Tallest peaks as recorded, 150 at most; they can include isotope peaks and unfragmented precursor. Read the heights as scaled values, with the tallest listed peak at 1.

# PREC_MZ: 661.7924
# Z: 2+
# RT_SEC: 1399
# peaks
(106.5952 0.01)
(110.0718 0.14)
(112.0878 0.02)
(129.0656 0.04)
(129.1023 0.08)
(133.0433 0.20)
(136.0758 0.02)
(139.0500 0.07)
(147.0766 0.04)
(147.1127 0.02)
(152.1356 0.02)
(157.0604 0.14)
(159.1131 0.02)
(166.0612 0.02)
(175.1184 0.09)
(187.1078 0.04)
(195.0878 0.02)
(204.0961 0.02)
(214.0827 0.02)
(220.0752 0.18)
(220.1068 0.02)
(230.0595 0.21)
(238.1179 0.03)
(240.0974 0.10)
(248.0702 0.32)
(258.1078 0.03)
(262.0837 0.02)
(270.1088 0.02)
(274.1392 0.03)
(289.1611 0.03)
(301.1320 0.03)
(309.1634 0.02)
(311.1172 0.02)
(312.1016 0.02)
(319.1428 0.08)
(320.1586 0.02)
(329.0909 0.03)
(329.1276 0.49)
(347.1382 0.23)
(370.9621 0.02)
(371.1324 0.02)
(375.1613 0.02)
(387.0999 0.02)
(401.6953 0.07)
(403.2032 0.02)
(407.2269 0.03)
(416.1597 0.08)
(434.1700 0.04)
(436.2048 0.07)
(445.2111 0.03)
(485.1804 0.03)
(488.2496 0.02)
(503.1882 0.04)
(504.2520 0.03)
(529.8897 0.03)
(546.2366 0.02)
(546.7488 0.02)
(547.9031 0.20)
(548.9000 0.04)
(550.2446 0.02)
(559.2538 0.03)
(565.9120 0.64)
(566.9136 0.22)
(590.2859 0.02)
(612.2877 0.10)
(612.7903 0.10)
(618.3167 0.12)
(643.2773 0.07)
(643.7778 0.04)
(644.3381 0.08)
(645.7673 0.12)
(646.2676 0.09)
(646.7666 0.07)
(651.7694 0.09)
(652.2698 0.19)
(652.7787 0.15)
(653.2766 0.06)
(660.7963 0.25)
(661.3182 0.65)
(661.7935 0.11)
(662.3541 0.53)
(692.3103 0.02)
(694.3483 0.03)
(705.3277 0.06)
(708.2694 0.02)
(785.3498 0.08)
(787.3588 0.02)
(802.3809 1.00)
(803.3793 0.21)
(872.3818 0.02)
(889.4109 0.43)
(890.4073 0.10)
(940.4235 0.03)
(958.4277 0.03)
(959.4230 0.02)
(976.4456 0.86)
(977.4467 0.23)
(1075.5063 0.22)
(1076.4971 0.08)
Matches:
* C(cam)SVSSPSNTNNR | firm
PTMs: carbamidomethylation on C1
Elemental formula: C49H83N19O22S
Calculated mass: 1321.5681 Da
Bond coverage: 9 of 11
Precursor neutral mass: 1321.570 Da
Order taken from the database: C1-S2, S7-N8
Matched peaks: 175.12 is y1; 289.16 is y2; 403.20 is y3; 504.25 is y4; 705.33 is y6; 802.38 is y7; 401.70 is y7++; 889.41 is y8; 445.21 is y8++; 976.45 is y9; 1075.51 is y10; 248.07 is b2; 347.14 is b3; 434.17 is b4; 785.35 is y7-NH3; 872.38 is y8-NH3; 436.20 is y8-H2O++; 958.43 is y9-H2O; 230.06 is b2-H2O; 329.13 is b3-H2O; 416.16 is b4-H2O; 503.19 is b5-H2O; 133.04 is a1; 220.08 is a2; 319.14 is a3; 661.79 is prec++; 159.11 is internal-SV-CO; 187.11 is internal-SV; 274.14 is internal-SVS; 112.09 is R-NH3 immonium; 803.38 is y7 13C; 890.41 is y8 13C; 959.42 is y9-H2O 13C; 977.45 is y9 13C

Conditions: Organism of origin: Homo sapiens. Sample details: material: colorectal tissue, microdissected cells (FFPE); clinical group: adenoma. Protease: trypsin. The fragmentation method was HCD.